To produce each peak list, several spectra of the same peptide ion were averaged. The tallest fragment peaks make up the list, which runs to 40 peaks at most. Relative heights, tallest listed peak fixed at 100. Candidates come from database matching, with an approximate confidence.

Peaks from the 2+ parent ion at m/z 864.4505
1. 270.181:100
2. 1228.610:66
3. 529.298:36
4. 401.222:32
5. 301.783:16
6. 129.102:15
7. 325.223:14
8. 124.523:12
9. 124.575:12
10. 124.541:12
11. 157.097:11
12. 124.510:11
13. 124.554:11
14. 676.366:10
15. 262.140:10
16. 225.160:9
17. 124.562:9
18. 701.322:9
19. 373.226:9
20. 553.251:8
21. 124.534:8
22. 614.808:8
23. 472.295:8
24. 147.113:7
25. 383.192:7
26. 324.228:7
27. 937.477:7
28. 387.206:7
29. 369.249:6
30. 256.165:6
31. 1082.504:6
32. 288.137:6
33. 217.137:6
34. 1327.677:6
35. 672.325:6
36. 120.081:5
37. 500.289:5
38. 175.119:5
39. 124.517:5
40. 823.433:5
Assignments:
m/z 270.181: b3
m/z 1228.610: y11
m/z 529.298: y5
m/z 401.222: b4
m/z 129.102: a2
m/z 157.097: b2
m/z 676.366: y6
m/z 262.140: y2
m/z 373.226: a4
m/z 553.251: internal PGHNF
m/z 614.808: y11++
m/z 472.295: a5
m/z 147.113: y1
m/z 383.192: internal PGLD
m/z 937.477: y8
m/z 387.206: b8-H2O++
m/z 1327.677: y12
m/z 120.081: imm. F
m/z 500.289: b5
m/z 823.433: y7
Call: GVLMVPGHNFFPGLDK
Reliability: 99%
Modifications: none; Theoretical neutral mass: 1726.8865 Da; Explained intensity: 67%; Protein match: Valine--pyruvate aminotransferase (avtA, P09053); Order not shown by the fragments: G1-V2, P6-H8, P12-L14

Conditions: This one is from Escherichia coli. Fragmentation technique: HCD.